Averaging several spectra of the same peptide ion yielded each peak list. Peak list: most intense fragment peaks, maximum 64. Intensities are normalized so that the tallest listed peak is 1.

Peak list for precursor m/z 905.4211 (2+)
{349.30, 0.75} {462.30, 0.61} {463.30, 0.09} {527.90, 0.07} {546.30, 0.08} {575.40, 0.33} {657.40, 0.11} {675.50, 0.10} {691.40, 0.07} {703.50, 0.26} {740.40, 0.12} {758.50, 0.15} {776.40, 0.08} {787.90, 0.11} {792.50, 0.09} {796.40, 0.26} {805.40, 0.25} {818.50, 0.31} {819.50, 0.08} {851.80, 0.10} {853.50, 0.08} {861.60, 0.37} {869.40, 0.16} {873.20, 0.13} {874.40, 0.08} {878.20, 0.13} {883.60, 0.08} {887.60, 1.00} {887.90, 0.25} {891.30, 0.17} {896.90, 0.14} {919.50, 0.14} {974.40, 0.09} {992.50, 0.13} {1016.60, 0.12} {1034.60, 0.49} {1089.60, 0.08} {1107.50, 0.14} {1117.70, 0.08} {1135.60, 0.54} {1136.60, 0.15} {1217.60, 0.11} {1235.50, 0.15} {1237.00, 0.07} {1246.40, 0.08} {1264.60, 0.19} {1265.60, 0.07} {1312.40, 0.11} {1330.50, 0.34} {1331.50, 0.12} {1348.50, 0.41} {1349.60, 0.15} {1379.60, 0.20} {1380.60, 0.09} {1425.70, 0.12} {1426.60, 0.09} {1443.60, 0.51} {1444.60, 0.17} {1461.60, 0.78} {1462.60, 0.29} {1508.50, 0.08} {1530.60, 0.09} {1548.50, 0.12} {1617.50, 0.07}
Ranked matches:
#1 SLTEDETDTDQIISSR	99%
Chemical formula: C72H120N20O34 | Bond coverage: 12 of 15 | Source protein: Nucleoporin nup211 (nup211, O74424) | Organism: Schizosaccharomyces pombe | Order not fixed by the main ion series: S1-L2, S14-R16
Labelled peaks:
349.30,y3
462.30,y4
463.30,y4 13C
546.30,b5
575.40,y5
657.40,b6-H2O
675.50,b6
703.50,y6
758.50,b7-H2O
776.40,b7
805.40,y14(2+)
818.50,y7
819.50,y7 13C
891.30,b8
919.50,y8
974.40,b9-H2O
992.50,b9
1016.60,y9-H2O
1034.60,y9
1089.60,b10-H2O
1107.50,b10
1135.60,y10
1136.60,y10 13C
1217.60,b11-H2O
1235.50,b11
1264.60,y11
1265.60,y11 13C
1330.50,b12-H2O
1331.50,b12-H2O 13C
1348.50,b12
1349.60,b12 13C
1379.60,y12
1380.60,y12 13C
1443.60,b13-H2O
1444.60,b13-H2O 13C
1461.60,b13
1462.60,b13 13C
1508.50,y13
1530.60,b14-H2O
1617.50,b15-H2O

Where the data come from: Sample species: Schizosaccharomyces pombe. Fragmented using CID. Fragment masses are of low resolution, good to about 0.5 m/z.